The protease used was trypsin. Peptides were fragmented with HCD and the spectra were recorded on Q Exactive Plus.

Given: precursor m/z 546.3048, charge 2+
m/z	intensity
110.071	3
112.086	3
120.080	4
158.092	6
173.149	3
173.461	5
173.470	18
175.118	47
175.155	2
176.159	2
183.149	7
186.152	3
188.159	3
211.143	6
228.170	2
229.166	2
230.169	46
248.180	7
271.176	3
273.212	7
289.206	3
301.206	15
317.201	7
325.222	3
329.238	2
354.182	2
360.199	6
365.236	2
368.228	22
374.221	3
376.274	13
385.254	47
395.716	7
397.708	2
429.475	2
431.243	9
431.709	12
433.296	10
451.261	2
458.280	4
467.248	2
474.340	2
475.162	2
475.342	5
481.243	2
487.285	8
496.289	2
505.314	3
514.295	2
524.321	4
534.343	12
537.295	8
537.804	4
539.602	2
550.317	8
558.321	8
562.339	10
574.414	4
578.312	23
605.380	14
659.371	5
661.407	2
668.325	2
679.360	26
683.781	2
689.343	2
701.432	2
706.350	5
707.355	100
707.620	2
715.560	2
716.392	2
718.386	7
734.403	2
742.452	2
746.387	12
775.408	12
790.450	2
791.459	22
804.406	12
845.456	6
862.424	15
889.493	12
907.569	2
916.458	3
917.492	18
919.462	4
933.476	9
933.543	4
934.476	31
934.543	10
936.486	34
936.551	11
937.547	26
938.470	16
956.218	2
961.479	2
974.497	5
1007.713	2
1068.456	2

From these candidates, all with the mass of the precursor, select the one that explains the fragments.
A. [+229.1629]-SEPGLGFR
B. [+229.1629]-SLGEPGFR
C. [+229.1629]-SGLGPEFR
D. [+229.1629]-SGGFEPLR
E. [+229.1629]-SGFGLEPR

D fits best. Matched b and y ion counts: 4 for A, 4 for B, 6 for C, 12 for D and 8 for E.

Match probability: 99%
Matched peaks: b5 = 707.355, y1 = 175.118, y3 = 385.254, tag ion = 230.169, a5 = 679.360, b4 = 578.312, y3-NH3 = 368.228, b7 = 917.492, b6 = 804.406, y7 = 775.408, a7 = 889.493, b3 = 431.243, precursor-H2O^2+ = 537.295, a4 = 550.317, b1 = 317.201, y6 = 718.386, y1-NH3 = 158.092, imm. F = 120.080, imm. R-NH3 = 112.086, y2-NH3 = 271.176, b2 = 374.221, a1 = 289.206, b5-H2O = 689.343, y4 = 514.295, y4-H2O = 496.289